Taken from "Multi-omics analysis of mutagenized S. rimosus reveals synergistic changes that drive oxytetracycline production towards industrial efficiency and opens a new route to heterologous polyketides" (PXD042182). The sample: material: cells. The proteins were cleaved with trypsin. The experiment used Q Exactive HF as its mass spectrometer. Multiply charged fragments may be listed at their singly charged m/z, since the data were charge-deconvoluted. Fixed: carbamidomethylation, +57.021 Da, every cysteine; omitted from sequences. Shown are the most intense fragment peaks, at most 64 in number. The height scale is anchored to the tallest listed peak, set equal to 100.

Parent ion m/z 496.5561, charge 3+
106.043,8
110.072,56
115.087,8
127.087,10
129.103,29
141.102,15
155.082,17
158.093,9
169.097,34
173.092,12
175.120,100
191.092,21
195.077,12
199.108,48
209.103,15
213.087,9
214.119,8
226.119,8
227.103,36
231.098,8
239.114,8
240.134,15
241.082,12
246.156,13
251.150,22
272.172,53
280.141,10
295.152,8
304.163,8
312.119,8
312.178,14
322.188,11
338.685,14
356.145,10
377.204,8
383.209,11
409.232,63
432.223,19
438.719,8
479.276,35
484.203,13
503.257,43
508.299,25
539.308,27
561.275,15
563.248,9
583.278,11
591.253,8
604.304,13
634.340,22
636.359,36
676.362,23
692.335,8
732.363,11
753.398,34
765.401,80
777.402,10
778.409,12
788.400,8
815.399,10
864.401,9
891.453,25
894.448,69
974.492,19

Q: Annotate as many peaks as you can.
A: 175.120 is y1, 110.072 is H immonium, 503.257 is y4, 432.223 is y3, 604.304 is y5, 484.203 is b9-H2O^2+, 241.082 is b2-H2O, 732.363 is y6, 815.399 is y7-CH4SO, 280.141 is int AAH, 158.093 is y1-NH3, 312.119 is b3-H2O, 591.253 is b6-H2O, 231.098 is a2, 304.163 is y2

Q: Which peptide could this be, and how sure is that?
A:
1. EEAAHAM[Oxidation]QTAQER	0.99